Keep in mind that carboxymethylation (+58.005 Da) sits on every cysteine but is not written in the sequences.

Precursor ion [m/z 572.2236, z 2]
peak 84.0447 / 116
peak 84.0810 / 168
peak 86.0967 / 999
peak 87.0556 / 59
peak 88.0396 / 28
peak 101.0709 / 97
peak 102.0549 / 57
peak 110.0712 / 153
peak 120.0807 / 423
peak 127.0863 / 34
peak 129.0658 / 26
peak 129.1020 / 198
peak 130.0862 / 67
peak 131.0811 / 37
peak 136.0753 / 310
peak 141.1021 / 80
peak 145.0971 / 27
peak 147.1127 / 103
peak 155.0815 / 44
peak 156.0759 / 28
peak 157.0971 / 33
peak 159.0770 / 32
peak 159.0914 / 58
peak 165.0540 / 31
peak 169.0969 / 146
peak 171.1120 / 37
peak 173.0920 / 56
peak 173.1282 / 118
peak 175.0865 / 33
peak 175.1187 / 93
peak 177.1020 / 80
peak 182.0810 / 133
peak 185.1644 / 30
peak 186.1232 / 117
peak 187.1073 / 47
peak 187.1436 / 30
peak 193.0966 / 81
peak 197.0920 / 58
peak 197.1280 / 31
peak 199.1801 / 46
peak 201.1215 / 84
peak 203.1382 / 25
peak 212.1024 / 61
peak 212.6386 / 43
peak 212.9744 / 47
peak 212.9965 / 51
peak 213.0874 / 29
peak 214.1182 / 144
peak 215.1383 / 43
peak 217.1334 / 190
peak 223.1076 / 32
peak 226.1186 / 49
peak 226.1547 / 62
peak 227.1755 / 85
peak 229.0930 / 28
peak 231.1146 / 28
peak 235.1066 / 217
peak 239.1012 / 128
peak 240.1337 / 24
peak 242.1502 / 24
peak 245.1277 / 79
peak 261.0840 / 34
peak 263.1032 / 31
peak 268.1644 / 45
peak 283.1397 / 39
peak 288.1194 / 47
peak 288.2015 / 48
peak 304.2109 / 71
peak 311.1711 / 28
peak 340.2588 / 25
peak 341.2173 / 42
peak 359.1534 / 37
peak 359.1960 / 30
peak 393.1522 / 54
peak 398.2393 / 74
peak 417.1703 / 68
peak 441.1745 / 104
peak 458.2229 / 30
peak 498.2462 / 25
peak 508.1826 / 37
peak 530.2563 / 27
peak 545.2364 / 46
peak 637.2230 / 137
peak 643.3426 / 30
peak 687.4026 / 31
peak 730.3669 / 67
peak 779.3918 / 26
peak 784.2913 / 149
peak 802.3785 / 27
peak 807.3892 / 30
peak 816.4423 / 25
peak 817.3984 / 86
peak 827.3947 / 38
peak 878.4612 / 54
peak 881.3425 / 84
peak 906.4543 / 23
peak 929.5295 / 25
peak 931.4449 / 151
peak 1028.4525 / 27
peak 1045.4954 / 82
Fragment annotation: 175.12 y1 | 393.15 y3 | 508.18 y4 | 637.22 y5 | 784.29 y6 | 881.34 y7 | 441.17 y7²⁺ | 263.10 b2 | 88.04 a1 | 235.11 a2 | 84.04 immonium E-H2O | 102.05 immonium E | 120.08 immonium F
Assignment: DFPFEDCGR (firm, 99%)
Modifications: only the fixed ones | Intensity explained: 19% | Bond coverage: 6 of 8 | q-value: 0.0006 | Measured neutral mass: 1142.433 Da | Order not fixed by the main ion series: D1-F2, C7-G8

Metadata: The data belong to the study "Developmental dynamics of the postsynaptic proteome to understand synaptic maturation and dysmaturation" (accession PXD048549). Species listed for the study: Callithrix jacchus and Mus musculus. Experimental condition: health: normal; time: adult; extract: postsynaptic density fraction. Protease used: trypsin. How were the spectra acquired? On Q Exactive HF-X, using HCD.